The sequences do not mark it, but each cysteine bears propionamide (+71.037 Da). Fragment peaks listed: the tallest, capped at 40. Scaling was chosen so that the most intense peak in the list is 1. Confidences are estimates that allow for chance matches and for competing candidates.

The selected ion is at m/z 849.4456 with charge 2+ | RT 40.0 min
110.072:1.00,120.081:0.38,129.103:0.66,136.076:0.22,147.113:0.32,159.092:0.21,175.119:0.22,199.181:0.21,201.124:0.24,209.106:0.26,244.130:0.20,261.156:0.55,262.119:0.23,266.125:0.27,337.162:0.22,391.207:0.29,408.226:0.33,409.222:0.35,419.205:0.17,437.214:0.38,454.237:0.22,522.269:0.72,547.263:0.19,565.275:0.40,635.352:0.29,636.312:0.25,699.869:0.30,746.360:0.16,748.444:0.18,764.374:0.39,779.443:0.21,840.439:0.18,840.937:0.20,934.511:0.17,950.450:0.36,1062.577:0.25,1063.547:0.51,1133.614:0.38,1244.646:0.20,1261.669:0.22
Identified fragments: 147.113: y1; 261.156: y2; 408.226: y3; 522.269: y4; 635.352: y5; 748.444: y6; 934.511: y7; 1062.577: y9; 1133.614: y10; 1261.669: y11; 699.869: y12++; 437.214: b4; 565.275: b5; 636.312: b6; 764.374: b8; 950.450: b9; 1063.547: b10; 129.103: y1-H2O; 244.130: y2-NH3; 1244.646: y11-NH3; 419.205: b4-H2O; 547.263: b5-H2O; 746.360: b8-H2O; 201.124: a2; 409.222: a4; 840.439: prec-H2O++; 840.937: prec-NH3++; 209.106: internal-AH; 262.119: internal-NF; 266.125: internal-HQ; 337.162: internal-AHQ; 110.072: imm. H; 120.081: imm. F; 159.092: imm. W
Likeliest peptide: EVAHQAGAWLINFNK - almost certain, 99%
Modified residues: none
Monoisotopic mass: 1696.8685 Da
Precursor error: +4.8 ppm
Backbone bonds with an ion: 11 of 14
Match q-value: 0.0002
Neutral mass: 1696.877 Da

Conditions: Proteins were subjected to digestion with trypsin. Instrument for these spectra: Q Exactive.